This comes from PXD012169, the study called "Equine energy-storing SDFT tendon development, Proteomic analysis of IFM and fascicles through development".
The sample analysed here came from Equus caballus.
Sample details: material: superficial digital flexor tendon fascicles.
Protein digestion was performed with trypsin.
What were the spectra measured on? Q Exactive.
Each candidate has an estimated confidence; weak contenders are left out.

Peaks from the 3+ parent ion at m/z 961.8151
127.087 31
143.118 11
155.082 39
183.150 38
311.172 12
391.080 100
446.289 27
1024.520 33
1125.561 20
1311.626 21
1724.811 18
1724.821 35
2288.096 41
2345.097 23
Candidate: GLTGPIGPP(+15.99)GPAGAP(+15.99)GDKGETGPSGPAGPTGAR (35%)
Peak annotations: internal GP-CO at 127.087 | a2 at 143.118 | internal GP at 155.082 | b4-H2O at 311.172 | y12 at 1024.520 | y13 at 1125.561 | y15 at 1311.626 | y19 at 1724.821 | y26 at 2288.096 | y27 at 2345.097